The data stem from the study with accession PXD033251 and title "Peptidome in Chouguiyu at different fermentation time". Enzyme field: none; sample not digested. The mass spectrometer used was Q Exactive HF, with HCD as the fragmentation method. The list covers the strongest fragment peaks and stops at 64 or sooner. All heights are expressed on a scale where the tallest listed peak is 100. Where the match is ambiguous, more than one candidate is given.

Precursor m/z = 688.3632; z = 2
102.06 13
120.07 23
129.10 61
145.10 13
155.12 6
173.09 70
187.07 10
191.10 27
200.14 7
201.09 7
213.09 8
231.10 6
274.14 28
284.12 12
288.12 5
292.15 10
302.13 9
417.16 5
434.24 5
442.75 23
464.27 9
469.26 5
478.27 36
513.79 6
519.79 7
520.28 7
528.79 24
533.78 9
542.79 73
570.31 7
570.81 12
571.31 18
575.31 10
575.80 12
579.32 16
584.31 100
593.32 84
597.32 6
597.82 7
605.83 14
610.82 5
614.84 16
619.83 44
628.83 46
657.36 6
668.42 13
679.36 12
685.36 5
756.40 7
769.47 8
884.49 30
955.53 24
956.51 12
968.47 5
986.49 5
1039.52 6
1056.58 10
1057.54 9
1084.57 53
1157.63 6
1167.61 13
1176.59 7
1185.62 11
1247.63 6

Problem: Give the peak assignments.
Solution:
* 120.07 = y1 +T
* 191.10 = y2 +A
* 292.15 = y3 +T
* 1176.59 = y12
* 1247.63 = y13 +A
* 200.14 = b2 +KA
* 668.42 = b7
* 769.47 = b8 +T
* 884.49 = b9 +D
* 442.75 = b9(2+)
* 955.53 = b10 +A
* 478.27 = b10(2+)
* 1084.57 = b11 +E
* 542.79 = b11(2+)
* 1185.62 = b12 +T
* 593.32 = b12(2+)
* 628.83 = b13(2+) +A
* 102.06 = y1-H2O
* 173.09 = y2-H2O
* 274.14 = y3-H2O
* 434.24 = b9-NH3(2+)
* 469.26 = b10-H2O(2+)
* 533.78 = b11-H2O(2+)
* 1167.61 = b12-H2O
* 584.31 = b12-H2O(2+)
* 619.83 = b13-H2O(2+)
* 1056.58 = a11
* 1157.63 = a12
* 679.36 = precursor-H2O(2+)
* 187.07 = internal DA
* 201.09 = internal AE
* 213.09 = internal ET-H2O
* 231.10 = internal ET
* 284.12 = internal AET-H2O
* 288.12 = internal TDA
* 302.13 = internal AET
* 417.16 = internal TDAE

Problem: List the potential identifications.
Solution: KAGARALTDAETAT
ID confidence: 99%